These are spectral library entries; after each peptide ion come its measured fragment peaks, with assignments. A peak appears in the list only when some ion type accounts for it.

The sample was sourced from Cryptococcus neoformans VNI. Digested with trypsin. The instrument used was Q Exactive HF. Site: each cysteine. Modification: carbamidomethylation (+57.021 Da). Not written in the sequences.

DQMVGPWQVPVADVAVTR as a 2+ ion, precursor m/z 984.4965
70.066 <492> (Imm-P)
72.081 <88> (Imm-V)
84.045 <82> (Imm-Q-NH3)
101.071 <124> (Imm-Q)
175.119 <394> (y1)
244.092 <629> (b2)
276.167 <210> (y2)
375.133 <999> (b3)
375.234 <104> (y3)
446.206 <98> (a4)
446.271 <133> (y4)
474.201 <308> (b4)
531.226 <106> (b5)
927.520 <197> (y9)
Match confidence: 90%

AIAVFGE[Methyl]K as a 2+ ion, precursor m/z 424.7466
72.081 <53> (Imm-V)
84.081 <36> (Imm-K-NH3)
86.097 <549> (Imm-L/I)
120.081 <470> (Imm-F)
129.102 <106> (y1-H2O)
130.086 <32> (y1-NH3)
143.118 <39> (internal AV-CO)
147.113 <78> (y1)
157.133 <999> (a2)
171.113 <31> (internal AV)
185.128 <341> (b2)
256.165 <69> (b3)
290.171 <19> (y2)
327.239 <17> (a4)
347.191 <66> (y3)
348.155 <10> (internal FGE[Methyl])
355.233 <10> (b4)
375.202 <18> (internal AVFG)
476.245 <13> (y4-H2O)
494.260 <135> (y4)
593.328 <81> (y5)
664.365 <405> (y6)
Match confidence: 90%

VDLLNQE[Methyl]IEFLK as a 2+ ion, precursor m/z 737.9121
72.081 <290> (Imm-V)
84.045 <19> (Imm-E-H2O)
84.081 <36> (Imm-K-NH3)
86.097 <999> (Imm-L/I)
87.056 <19> (Imm-N)
101.071 <31> (Imm-Q)
102.055 <20> (Imm-E)
120.081 <55> (Imm-F)
129.102 <70> (y1-H2O)
130.086 <44> (y1-NH3)
147.113 <258> (y1)
187.108 <52> (a2)
199.180 <98> (internal LL-CO)
201.123 <88> (internal DL-CO)
215.102 <201> (b2)
215.139 <32> (internal IE-CO)
227.175 <77> (internal LL)
228.134 <28> (internal LN)
229.118 <67> (internal DL)
243.109 <27> (internal NQ)
243.134 <42> (internal IE)
260.196 <82> (y2)
300.192 <57> (a3)
328.186 <591> (b3)
341.218 <26> (internal LLN)
342.202 <54> (internal DLL)
407.264 <123> (y3)
413.276 <70> (a4)
441.270 <78> (b4)
518.293 <14> (y4-H2O)
536.307 <158> (y4)
538.286 <28> (b5-NH3)
555.313 <29> (b5)
630.863 <20> (y10++)
649.391 <75> (y5)
666.345 <36> (b6-NH3)
683.368 <20> (b6)
792.450 <50> (y6)
1034.541 <24> (y8)
Match confidence: 90%